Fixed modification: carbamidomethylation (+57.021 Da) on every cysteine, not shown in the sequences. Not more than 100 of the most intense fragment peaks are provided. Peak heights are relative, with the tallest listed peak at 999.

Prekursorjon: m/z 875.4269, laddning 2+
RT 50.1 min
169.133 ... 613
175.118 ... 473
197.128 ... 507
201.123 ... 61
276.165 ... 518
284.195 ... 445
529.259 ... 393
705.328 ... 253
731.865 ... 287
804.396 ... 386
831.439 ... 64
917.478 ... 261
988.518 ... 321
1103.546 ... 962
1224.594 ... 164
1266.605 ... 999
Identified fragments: 169.133 is internal PV-CO, 175.118 is y1, 197.128 is internal PV, 276.165 is y2, 284.195 is internal AIV, 705.328 is y5, 731.865 is y12 2+, 804.396 is y6, 917.478 is y7, 988.518 is y8, 1103.546 is y9, 1266.605 is y10
Ranked matches:
1. TGEPVYN(+0.98)AIVWQDTR: 99%
Molecular formula: C78H116N20O26
Monoisotopic mass: 1748.8370 Da
Precursor mass error: +1.3 ppm
Share of listed intensity explained: 90%
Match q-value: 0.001
Neutral mass: 1748.839 Da
Order not fixed by the main ion series: T1-E3, P4-V5, W11-D13

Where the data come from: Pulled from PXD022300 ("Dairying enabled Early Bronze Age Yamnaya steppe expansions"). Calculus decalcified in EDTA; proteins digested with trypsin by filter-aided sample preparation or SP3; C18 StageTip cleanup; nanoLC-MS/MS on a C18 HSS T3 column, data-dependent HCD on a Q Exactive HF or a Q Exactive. Recorded for this sample: organism: Homo sapiens; material: dental calculus (ancient). Cleaved with trypsin. For these measurements the instrument was Q Exactive HF.